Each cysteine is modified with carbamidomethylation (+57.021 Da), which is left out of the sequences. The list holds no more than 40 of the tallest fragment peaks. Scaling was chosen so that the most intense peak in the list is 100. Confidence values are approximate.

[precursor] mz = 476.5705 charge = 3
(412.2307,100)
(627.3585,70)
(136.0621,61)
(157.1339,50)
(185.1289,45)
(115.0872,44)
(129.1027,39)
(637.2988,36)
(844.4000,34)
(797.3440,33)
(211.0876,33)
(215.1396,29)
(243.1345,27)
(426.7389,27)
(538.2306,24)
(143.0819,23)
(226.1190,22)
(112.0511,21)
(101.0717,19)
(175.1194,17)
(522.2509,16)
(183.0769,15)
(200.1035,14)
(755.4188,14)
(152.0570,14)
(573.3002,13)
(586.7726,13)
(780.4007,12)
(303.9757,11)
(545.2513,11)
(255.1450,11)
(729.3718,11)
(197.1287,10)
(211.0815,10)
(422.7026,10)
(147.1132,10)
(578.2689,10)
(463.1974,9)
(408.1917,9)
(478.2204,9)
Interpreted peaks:
| m/z | ion |
|---|---|
| 101.07 | imm. Q |
| 115.09 | a2 |
| 129.10 | y1-H2O |
| 143.08 | b2 |
| 147.11 | y1 |
| 408.19 | y3 |
| 422.70 | y7(2+) |
| 478.22 | y8-NH3(2+) |
| 522.25 | y9(2+) |
| 545.25 | y4 |
| 586.77 | y10(2+) |
| 729.37 | y6 |
| 780.40 | y7-CH4SO |
| 844.40 | y7 |
Candidate: AALEAQN[Deamidated]ALHNM[Oxidation]K (near certain, 98%)
Modified residues: deamidation on N7 and oxidation on M12
Molecular formula: C59H98N18O21S
Calculated monoisotopic mass: 1426.6875 Da

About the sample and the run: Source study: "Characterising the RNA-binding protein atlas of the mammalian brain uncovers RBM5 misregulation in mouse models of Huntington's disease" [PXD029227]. Organism of origin: Mus musculus. Recorded for this sample: material: brain hemisphere dissociated cells; genotype: wild type (R6/2 littermate); treatment: UV cross-linked (254 nm); extract: oligo(dT) pull-down of RNA-bound peptides; method: Q Exactive HF, C18 nanoLC, DDA. Enzymatic digestion was performed using trypsin. Fragmented using HCD.